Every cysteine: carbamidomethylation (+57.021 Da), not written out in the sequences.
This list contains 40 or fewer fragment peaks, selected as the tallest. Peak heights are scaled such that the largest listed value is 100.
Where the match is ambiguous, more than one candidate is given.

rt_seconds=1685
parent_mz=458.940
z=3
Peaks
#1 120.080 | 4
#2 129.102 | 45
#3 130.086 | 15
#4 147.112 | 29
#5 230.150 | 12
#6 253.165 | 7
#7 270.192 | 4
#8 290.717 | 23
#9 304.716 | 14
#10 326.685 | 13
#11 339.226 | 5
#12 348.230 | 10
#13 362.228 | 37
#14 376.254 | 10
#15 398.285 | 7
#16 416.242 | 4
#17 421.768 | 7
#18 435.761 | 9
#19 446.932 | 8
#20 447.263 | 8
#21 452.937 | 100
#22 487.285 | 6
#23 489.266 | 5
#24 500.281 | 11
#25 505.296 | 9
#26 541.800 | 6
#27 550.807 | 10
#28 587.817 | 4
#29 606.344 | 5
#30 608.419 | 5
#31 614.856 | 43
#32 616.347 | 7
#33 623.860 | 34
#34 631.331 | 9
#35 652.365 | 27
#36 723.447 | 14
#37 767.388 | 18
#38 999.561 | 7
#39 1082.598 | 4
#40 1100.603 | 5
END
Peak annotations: [(147.112, "y1"), (376.254, "y3"), (505.296, "y4"), (652.365, "y5"), (326.685, "y5 2+"), (767.388, "y6"), (489.266, "y8 2+"), (270.192, "b2"), (398.285, "b3"), (608.419, "b5"), (304.716, "b5 2+"), (723.447, "b6"), (362.228, "b6 2+"), (435.761, "b7 2+"), (999.561, "b8"), (500.281, "b8 2+"), (1100.603, "b9"), (550.807, "b9 2+"), (614.856, "b10 2+"), (129.102, "y1-H2O"), (130.086, "y1-NH3"), (487.285, "y4-H2O"), (253.165, "b2-NH3"), (1082.598, "b9-H2O"), (541.800, "b9-H2O 2+"), (606.344, "b10-NH3 2+"), (452.937, "parent-H2O 3+"), (230.150, "int. TK"), (120.080, "imm. F")]
Best candidate: LRKPLDFETKK - near certain, 99%
Modified residues: none; Molecular formula: C63H107N17O17; Protein match: Cadherin-8 (CDH8, P55286); Protein's organism: Homo sapiens; Precursor neutral mass: 1373.798 Da

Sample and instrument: This sample is of Homo sapiens origin. Proteolytic enzyme: trypsin. Fragmentation by HCD.